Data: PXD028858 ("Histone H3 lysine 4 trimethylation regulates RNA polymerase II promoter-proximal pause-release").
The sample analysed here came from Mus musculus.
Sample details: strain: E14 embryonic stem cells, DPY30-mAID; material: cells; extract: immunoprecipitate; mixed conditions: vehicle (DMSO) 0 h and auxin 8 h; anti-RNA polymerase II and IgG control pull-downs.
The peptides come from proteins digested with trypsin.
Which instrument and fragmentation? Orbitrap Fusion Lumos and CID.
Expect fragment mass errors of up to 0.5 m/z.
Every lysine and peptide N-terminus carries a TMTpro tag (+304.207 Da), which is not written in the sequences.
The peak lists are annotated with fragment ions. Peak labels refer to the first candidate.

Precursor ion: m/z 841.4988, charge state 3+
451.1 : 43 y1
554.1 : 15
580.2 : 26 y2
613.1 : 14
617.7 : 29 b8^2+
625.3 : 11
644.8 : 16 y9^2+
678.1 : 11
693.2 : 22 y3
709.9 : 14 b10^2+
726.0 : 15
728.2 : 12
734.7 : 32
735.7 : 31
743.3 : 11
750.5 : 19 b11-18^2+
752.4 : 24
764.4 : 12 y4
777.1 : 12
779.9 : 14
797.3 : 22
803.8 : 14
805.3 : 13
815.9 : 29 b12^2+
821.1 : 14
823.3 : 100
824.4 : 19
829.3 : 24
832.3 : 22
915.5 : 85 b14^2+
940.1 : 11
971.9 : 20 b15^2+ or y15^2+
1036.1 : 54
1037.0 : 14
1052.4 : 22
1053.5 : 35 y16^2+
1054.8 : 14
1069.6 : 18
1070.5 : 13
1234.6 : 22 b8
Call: LYQGINQLPSVIQALEK [secure]
Mods: only the fixed ones; Formula: C103[13C]14H194N24[15N]4O32; Precursor mass error: -0.8 ppm; Share of listed intensity explained: 39%; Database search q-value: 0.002; From protein: DNA mismatch repair protein Msh2 (Msh2, P43247); Residues: 407-423; Protein's organism: Mus musculus; Order not shown by the fragments: Y2-L8, P9-S10, V11-I12